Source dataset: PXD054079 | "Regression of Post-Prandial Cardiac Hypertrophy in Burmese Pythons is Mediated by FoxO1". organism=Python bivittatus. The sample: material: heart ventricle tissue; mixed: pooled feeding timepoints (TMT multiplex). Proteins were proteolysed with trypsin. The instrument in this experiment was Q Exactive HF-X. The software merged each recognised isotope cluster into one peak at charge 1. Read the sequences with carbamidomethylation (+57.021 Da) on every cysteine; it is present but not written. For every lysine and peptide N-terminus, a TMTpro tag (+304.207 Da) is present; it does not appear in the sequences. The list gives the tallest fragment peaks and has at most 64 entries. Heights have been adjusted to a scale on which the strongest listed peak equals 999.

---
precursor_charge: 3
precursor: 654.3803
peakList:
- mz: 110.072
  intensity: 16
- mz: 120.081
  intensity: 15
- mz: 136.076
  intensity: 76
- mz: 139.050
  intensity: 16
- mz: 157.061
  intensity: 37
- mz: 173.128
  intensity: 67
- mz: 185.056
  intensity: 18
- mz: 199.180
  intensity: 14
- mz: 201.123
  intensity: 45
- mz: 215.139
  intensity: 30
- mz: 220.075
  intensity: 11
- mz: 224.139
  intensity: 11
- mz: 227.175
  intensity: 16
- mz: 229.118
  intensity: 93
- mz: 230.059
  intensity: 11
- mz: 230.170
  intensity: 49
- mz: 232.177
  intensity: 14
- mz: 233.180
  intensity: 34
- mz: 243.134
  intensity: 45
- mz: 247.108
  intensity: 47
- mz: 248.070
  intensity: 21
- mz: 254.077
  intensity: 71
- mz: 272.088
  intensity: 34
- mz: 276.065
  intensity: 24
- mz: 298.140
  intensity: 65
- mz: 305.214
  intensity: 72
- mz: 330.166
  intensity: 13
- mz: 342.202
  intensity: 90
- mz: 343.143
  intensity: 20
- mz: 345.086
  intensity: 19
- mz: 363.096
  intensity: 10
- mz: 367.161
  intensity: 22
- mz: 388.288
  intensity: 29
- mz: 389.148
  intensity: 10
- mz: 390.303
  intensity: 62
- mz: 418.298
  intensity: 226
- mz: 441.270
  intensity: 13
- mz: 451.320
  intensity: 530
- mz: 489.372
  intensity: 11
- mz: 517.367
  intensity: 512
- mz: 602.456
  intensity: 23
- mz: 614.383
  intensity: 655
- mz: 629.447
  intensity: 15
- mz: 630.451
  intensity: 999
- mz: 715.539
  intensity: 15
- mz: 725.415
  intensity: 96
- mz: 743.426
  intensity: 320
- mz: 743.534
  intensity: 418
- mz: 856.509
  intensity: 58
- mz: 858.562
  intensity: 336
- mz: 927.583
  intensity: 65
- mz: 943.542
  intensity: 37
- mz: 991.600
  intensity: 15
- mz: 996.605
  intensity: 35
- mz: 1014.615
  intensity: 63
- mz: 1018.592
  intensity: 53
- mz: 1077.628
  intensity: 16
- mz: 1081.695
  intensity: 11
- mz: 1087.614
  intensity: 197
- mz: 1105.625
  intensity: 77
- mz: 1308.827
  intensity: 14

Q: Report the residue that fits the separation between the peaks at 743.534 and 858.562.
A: Between the peaks lies a gap of 115.028, matching aspartate (D), for which the residue mass is 115.027.

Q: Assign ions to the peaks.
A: b_3+ (630.451) | y_2+ (614.383) | y_1+ (451.320) | b_2+ (517.367) | b_4+ (743.534) | b_5+ (858.562) | y_3+ (743.426) | b_1+ (418.298) | b_7-H2O+ (1087.614) | y_3-H2O+ (725.415) | int LD (229.118) | int LLD (342.202) | b_7+ (1105.625) | imm. Y (136.076) | intact tag (305.214) | int SL-CO (173.128) | a_1+ (390.303) | y_4+ (856.509) | b_6+ (1018.592) | int SL (201.123) | int LE (243.134) | y_5+ (943.542) | int LE-CO (215.139) | int DC (276.065) | a_3+ (602.456) | int CS (248.070) | int DCS-H2O (345.086) | a_7+ (1077.628) | int LL (227.175) | a_4+ (715.539) | int LL-CO (199.180) | int SLE (330.166) | int VLLD (441.270) | a_2+ (489.372) | int CS-H2O (230.059) | int CS-CO (220.075) | int LDC (389.148) | int DCS (363.096)

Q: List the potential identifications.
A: IVLLDCSLEYK, 99%

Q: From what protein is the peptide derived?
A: T-complex protein 1 subunit gamma (CCT3, A0A9F2R7C2), residues 238 to 248.

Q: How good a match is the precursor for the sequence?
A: The deviation from the calculated m/z of 654.3806 is -0.5 ppm.

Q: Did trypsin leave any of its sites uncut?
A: It has none.